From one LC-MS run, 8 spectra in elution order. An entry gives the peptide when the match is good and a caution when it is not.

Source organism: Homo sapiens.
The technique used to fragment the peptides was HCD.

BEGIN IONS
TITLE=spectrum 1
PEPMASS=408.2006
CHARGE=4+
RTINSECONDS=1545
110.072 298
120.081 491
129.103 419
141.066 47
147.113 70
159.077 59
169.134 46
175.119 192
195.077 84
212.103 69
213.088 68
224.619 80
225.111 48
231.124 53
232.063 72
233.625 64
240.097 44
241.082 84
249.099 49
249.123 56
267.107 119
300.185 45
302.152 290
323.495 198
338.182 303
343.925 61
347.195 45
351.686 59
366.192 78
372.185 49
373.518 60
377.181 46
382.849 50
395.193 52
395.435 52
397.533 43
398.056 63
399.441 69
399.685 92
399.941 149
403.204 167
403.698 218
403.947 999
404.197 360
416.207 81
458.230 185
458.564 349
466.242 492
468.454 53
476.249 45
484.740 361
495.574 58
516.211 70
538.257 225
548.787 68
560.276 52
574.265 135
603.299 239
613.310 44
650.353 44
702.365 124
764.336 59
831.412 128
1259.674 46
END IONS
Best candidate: QEFEKHEVHQYR
P(correct): 0.99
Bond coverage: 10 of 11
Residues the ladder does not order: Q1-E2
Ion assignments: 175.119 -> y_1 | 338.182 -> y_2 | 466.242 -> y_3 | 233.625 -> y_3^2 | 603.299 -> y_4 | 302.152 -> y_4^2 | 702.365 -> y_5 | 351.686 -> y_5^2 | 831.412 -> y_6 | 416.207 -> y_6^2 | 484.740 -> y_7^2 | 323.495 -> y_7^3 | 548.787 -> y_8^2 | 366.192 -> y_8^3 | 613.310 -> y_9^2 | 458.230 -> y_10^3 | 343.925 -> y_10^4 | 225.111 -> y_3-17^2 | 240.097 -> b_2-18 | 241.082 -> b_2-17 | 516.211 -> b_4-18 | 574.265 -> b_9-17^2 | 377.181 -> a_3 | 403.698 -> p-18^4 | 403.947 -> p-17^4 | 249.099 -> int(HE-18) | 267.107 -> int(HE) | 110.072 -> imm(H) | 120.081 -> imm(F) | 404.197 -> p-17^4+i

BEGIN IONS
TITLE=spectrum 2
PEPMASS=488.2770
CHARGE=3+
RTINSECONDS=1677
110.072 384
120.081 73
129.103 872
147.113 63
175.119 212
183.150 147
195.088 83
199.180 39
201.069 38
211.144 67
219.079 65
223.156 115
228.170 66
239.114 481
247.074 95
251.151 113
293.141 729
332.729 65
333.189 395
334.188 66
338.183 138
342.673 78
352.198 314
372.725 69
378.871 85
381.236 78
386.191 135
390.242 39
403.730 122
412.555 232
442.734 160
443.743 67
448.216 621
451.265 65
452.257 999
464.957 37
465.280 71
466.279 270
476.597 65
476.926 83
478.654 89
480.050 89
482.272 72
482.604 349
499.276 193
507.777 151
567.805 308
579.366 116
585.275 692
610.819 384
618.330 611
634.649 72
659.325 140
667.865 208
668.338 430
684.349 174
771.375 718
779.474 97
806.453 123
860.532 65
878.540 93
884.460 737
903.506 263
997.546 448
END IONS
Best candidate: KVTHILSVHDSAR
P(correct): 0.99
Bond coverage: 11 of 12
Residues the ladder does not order: S11-A12
Ion assignments: 175.119 -> y_1 | 333.189 -> y_3 | 448.216 -> y_4 | 585.275 -> y_5 | 293.141 -> y_5^2 | 684.349 -> y_6 | 342.673 -> y_6^2 | 771.375 -> y_7 | 386.191 -> y_7^2 | 884.460 -> y_8 | 442.734 -> y_8^2 | 997.546 -> y_9 | 499.276 -> y_9^2 | 567.805 -> y_10^2 | 378.871 -> y_10^3 | 618.330 -> y_11^2 | 412.555 -> y_11^3 | 667.865 -> y_12^2 | 228.170 -> b_2 | 466.279 -> b_4 | 579.366 -> b_5 | 779.474 -> b_7 | 390.242 -> b_7^2 | 878.540 -> b_8 | 211.144 -> b_2-17 | 381.236 -> b_7-18^2 | 860.532 -> b_8-18 | 482.272 -> p-18^3 | 482.604 -> p-17^3 | 223.156 -> int(HI-28) | 239.114 -> int(TH) | 251.151 -> int(HI) | 334.188 -> int(THI-18) | 338.183 -> int(VTH) | 352.198 -> int(THI) | 451.265 -> int(VTHI) | 465.280 -> int(THIL) | 110.072 -> imm(H)

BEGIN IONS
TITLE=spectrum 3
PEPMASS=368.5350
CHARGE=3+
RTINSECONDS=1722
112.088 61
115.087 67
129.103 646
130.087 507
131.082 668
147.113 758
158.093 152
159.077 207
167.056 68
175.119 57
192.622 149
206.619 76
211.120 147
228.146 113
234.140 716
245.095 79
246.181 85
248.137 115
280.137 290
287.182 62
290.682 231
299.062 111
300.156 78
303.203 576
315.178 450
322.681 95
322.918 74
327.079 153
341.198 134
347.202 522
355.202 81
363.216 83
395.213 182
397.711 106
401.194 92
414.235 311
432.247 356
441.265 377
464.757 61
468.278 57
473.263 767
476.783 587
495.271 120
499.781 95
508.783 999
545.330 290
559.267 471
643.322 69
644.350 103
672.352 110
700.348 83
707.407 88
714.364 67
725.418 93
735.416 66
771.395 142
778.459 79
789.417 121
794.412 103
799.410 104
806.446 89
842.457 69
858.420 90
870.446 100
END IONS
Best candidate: SARPM[Oxidation]LEGVK
P(correct): 0.99
Bond coverage: 9 of 9
Residues the ladder does not order: none
Ion assignments: 147.113 -> y_1 | 246.181 -> y_2 | 303.203 -> y_3 | 432.247 -> y_4 | 545.330 -> y_5 | 789.417 -> y_7 | 395.213 -> y_7^2 | 473.263 -> y_8^2 | 508.783 -> y_9^2 | 159.077 -> b_2 | 315.178 -> b_3 | 158.093 -> b_3^2 | 206.619 -> b_4^2 | 559.267 -> b_5 | 280.137 -> b_5^2 | 672.352 -> b_6 | 858.420 -> b_8 | 129.103 -> y_1-18 | 130.087 -> y_1-17 | 414.235 -> y_4-18 | 725.418 -> y_7-64 | 363.216 -> y_7-64^2 | 441.265 -> y_8-64^2 | 476.783 -> y_9-64^2 | 499.781 -> y_9-18^2 | 495.271 -> b_5-64 | 794.412 -> b_8-64 | 131.082 -> a_2 | 287.182 -> a_3 | 347.202 -> p-64^3 | 228.146 -> int(AR) | 245.095 -> int(PM[Oxidation]) | 300.156 -> int(LEG) | 401.194 -> int(RPM[Oxidation]) | 112.088 -> imm(R-17)

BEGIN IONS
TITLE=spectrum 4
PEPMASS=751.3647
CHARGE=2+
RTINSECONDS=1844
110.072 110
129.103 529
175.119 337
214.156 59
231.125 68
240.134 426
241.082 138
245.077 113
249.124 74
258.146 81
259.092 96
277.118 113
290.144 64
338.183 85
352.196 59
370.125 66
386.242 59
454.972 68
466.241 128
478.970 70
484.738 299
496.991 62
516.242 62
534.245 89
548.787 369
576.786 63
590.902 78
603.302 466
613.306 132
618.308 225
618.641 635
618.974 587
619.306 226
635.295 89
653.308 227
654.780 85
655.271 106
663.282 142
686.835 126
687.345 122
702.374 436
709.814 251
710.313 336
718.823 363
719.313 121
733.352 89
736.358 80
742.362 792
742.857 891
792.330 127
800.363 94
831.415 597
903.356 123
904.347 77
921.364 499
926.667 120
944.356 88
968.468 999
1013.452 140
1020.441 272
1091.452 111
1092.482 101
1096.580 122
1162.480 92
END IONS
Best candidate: EFEKHEVHQYR
P(correct): 0.99
Bond coverage: 10 of 10
Residues the ladder does not order: none
Ion assignments: 175.119 -> y_1 | 338.183 -> y_2 | 466.241 -> y_3 | 603.302 -> y_4 | 702.374 -> y_5 | 831.415 -> y_6 | 968.468 -> y_7 | 484.738 -> y_7^2 | 1096.580 -> y_8 | 548.787 -> y_8^2 | 613.306 -> y_9^2 | 686.835 -> y_10^2 | 277.118 -> b_2 | 534.245 -> b_4 | 800.363 -> b_6 | 516.242 -> b_4-18 | 653.308 -> b_5-18 | 249.124 -> a_2 | 742.362 -> p-18^2 | 742.857 -> p-17^2 | 240.134 -> int(EK-18) | 258.146 -> int(EK) | 110.072 -> imm(H)

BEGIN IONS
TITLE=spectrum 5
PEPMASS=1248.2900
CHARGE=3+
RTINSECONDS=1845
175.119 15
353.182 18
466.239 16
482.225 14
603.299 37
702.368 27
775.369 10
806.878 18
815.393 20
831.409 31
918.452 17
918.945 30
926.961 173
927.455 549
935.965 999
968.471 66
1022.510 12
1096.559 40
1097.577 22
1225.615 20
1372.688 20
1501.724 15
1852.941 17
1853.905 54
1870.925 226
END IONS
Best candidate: TVRAGRSC[Carbamidomethyl]ANPNVGFQRQLQEFEKHEVHQYR via the M+1 peak
P(correct): 0.35
Competing matches: TVRAGRSC[Carbamidomethyl]ANPN[Deamidated]VGFQRQLQEFEKHEVHQYR 0.15; TVRAGRSC[Carbamidomethyl]ANPNVGFQ[Deamidated]RQLQEFEKHEVHQYR 0.15; TVRAGRSC[Carbamidomethyl]ANPNVGFQRQ[Deamidated]LQEFEKHEVHQYR 0.10
Ion assignments (first sequence): 175.119 -> y_1 | 466.239 -> y_3 | 603.299 -> y_4 | 702.368 -> y_5 | 831.409 -> y_6 | 968.471 -> y_7 | 1096.559 -> y_8 | 1225.615 -> y_9 | 1372.688 -> y_10 | 1501.724 -> y_11 | 815.393 -> y_12^2 | 1870.925 -> y_14 | 935.965 -> y_14^2 | 806.878 -> y_12-17^2 | 1852.941 -> y_14-18 | 926.961 -> y_14-18^2 | 1853.905 -> b_17-18 | 927.455 -> b_17-18^2

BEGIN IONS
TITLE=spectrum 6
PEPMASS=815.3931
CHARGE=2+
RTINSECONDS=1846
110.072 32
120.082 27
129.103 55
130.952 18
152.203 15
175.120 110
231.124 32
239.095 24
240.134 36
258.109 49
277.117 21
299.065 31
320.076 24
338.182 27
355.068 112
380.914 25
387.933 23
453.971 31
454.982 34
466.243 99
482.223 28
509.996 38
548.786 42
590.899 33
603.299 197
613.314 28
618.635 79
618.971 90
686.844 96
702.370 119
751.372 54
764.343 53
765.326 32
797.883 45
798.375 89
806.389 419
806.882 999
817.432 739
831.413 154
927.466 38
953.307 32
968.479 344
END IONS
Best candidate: QEFEKHEVHQYR
P(correct): 0.99
Bond coverage: 11 of 11
Residues the ladder does not order: none
Ion assignments: 175.120 -> y_1 | 338.182 -> y_2 | 466.243 -> y_3 | 603.299 -> y_4 | 702.370 -> y_5 | 831.413 -> y_6 | 968.479 -> y_7 | 548.786 -> y_8^2 | 613.314 -> y_9^2 | 686.844 -> y_10^2 | 751.372 -> y_11^2 | 258.109 -> b_2 | 806.389 -> p-18^2 | 806.882 -> p-17^2 | 277.117 -> int(EF) | 110.072 -> imm(H) | 120.082 -> imm(F)

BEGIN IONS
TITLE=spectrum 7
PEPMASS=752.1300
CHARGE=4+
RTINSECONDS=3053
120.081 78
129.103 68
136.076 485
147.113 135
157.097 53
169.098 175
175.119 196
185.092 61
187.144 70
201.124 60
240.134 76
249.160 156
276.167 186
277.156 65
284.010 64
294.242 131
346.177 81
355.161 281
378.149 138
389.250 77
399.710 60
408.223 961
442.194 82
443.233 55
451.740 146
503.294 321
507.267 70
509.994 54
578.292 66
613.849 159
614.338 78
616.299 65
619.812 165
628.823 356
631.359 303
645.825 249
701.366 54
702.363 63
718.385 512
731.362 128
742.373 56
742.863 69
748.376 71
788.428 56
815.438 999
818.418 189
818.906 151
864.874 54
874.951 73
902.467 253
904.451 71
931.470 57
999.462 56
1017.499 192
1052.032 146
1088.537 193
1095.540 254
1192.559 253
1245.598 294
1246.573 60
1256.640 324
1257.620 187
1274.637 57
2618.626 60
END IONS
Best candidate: DSARPM[Oxidation]LEGVKYLC[Carbamidomethyl]IPAADSPSQNLTR
P(correct): 0.90
Bond coverage: 11 of 26
Residues the ladder does not order: D1-I15, P16-A17
Ion assignments: 175.119 -> y_1 | 276.167 -> y_2 | 389.250 -> y_3 | 503.294 -> y_4 | 631.359 -> y_5 | 718.385 -> y_6 | 815.438 -> y_7 | 408.223 -> y_7^2 | 902.467 -> y_8 | 451.740 -> y_8^2 | 1017.499 -> y_9 | 1088.537 -> y_10 | 628.823 -> y_12^2 | 701.366 -> y_6-17 | 399.710 -> y_7-17^2 | 619.812 -> y_12-18^2 | 129.103 -> int(GV-28) | 157.097 -> int(GV) | 169.098 -> int(PA) | 185.092 -> int(SP) | 240.134 -> int(PAA) | 249.160 -> int(YL-28) | 277.156 -> int(YL) | 355.161 -> int(PAAD) | 442.194 -> int(PAADS) | 136.076 -> imm(Y)

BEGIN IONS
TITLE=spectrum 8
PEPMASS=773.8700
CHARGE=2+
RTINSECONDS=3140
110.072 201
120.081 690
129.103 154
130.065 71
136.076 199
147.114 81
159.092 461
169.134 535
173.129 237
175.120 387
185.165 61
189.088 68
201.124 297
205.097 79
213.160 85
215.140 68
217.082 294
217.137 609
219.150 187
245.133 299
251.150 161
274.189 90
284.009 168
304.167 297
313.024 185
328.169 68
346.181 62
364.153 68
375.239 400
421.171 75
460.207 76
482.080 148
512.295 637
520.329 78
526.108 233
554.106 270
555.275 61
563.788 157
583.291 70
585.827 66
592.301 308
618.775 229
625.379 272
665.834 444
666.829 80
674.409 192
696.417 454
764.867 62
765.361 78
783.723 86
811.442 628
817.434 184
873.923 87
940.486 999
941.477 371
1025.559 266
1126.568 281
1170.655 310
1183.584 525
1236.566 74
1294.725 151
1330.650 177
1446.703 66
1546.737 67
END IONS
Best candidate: TDFGWEDALHTVR
P(correct): 0.99
Bond coverage: 11 of 12
Residues the ladder does not order: T1-D2
Ion assignments: 175.120 -> y_1 | 274.189 -> y_2 | 375.239 -> y_3 | 512.295 -> y_4 | 625.379 -> y_5 | 696.417 -> y_6 | 811.442 -> y_7 | 940.486 -> y_8 | 1126.568 -> y_9 | 563.788 -> y_9^2 | 1183.584 -> y_10 | 592.301 -> y_10^2 | 1330.650 -> y_11 | 665.834 -> y_11^2 | 217.082 -> b_2 | 364.153 -> b_3 | 421.171 -> b_4 | 555.275 -> y_9-17^2 | 583.291 -> y_10-18^2 | 189.088 -> a_2 | 764.867 -> p-18^2 | 765.361 -> p-17^2 | 1546.737 -> p | 173.129 -> int(TV-28) | 201.124 -> int(TV) | 205.097 -> int(FG) | 251.150 -> int(LH) | 110.072 -> imm(H) | 120.081 -> imm(F) | 159.092 -> imm(W)